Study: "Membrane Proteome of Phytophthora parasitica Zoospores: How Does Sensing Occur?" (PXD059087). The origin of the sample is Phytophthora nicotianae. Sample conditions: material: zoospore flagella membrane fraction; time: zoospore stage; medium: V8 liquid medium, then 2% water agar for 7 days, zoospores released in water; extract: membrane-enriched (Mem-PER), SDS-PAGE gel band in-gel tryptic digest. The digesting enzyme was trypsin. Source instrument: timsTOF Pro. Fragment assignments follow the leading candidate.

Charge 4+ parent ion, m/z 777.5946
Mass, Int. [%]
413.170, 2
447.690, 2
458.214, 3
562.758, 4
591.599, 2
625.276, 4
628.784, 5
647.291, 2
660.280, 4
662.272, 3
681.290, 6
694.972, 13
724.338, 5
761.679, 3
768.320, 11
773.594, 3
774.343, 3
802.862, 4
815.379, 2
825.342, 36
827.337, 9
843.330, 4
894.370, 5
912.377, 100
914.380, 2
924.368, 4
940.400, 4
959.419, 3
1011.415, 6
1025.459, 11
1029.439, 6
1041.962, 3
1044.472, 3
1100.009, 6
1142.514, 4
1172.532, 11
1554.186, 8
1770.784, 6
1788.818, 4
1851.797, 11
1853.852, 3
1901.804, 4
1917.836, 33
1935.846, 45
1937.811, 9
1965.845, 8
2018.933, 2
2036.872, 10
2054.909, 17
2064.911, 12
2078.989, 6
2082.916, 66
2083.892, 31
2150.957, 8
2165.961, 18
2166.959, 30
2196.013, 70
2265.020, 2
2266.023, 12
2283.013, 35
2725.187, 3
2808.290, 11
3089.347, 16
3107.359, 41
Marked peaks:
- y6, 681.290
- y7, 768.320
- y8, 825.342
- y8²⁺, 413.170
- y9, 912.377
- y10, 1025.459
- y11, 1172.532
- y12²⁺, 660.280
- y17, 1851.797
- y18, 1965.845
- y20, 2165.961
- y21, 2265.020
- b8, 843.330
- b10, 1029.439
- b11, 1142.514
- b12²⁺, 628.784
- b15²⁺, 802.862
- b17, 1788.818
- b18, 1935.846
- b19, 2082.916
- b19²⁺, 1041.962
- b19³⁺, 694.972
- b20, 2196.013
- b21, 2283.013
- b21³⁺, 761.679
- y9-H2O, 894.370
- y9-H2O²⁺, 447.690
- b10-H2O, 1011.415
- b11-H2O²⁺, 562.758
- b17-H2O, 1770.784
- b18-H2O, 1917.836
- b18-H2O²⁺, 959.419
- b19-H2O, 2064.911
- b21-NH3, 2266.023
- a19, 2054.909
- precursor²⁺, 1554.186
- precursor, 3107.359
- y20 iso1, 2166.959
Likeliest peptide: EHSGDVMSVSINPHNPSM[Oxidation]FISGSC[Carbamidomethyl]DSTAK, probability 90%
PTMs: oxidation on M18 and carbamidomethylation on C24
Calculated monoisotopic mass: 3106.3430 Da
Error: +2.0 ppm
Bond coverage: 13 of 28
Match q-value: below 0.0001
Residues the ladder does not order: E1-S8, P13-N15, P16-S17, C24-K29